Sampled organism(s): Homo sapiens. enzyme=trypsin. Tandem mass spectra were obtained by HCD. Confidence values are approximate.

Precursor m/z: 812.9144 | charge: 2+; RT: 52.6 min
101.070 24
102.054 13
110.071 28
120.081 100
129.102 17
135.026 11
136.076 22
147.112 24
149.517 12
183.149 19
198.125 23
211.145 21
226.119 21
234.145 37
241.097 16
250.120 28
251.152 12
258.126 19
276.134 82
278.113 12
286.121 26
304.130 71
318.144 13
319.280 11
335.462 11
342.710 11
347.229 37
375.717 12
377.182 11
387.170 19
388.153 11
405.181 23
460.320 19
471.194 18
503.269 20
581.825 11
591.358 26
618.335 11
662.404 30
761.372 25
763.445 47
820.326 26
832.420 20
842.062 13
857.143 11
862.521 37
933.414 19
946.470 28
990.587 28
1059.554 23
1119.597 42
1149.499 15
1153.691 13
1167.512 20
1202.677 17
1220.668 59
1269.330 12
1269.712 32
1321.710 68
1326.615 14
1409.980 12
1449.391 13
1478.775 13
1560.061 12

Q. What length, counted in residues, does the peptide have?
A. A total of 14 residues.

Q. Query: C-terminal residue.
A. Lysine (K).

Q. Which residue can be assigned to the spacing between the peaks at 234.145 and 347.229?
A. Spacing 113.084 -> leucine or isoleucine (L/I), residue mass 113.084.

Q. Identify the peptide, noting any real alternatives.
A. (ac)-NFTTEQVTAMLLSK, very strong, 99%

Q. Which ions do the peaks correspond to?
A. 120.08 (Imm-F), 276.13 (a(2)), 304.13 (b(2)), 1321.71 (y(12)), 1220.67 (y(11)), 763.45 (y(7)), 1119.60 (y(10)), 862.52 (y(8)), 234.15 (y(2)), 347.23 (y(3)), 662.40 (y(6)), 990.59 (y(9)), 591.36 (y(5)), 286.12 (b(2)-18), 101.07 (Imm-Q), 147.11 (y(1)), 405.18 (b(3)), 387.17 (b(3)-18), 460.32 (y(4)), 1202.68 (y(11)-18), 129.10 (y(1)-18), 102.05 (Imm-E), 377.18 (a(3)), 388.15 (b(3)-17)

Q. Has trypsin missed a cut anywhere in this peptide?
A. Zero.

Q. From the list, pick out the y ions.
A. y1, y2, y3, y4, y5, y6, y7, y8, y9, y10, y11 and y12.

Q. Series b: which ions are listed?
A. b2 and b3.

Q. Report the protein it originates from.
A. Heat shock 70 kDa protein 4 (HSPA4, P34932), residues 111 to 124.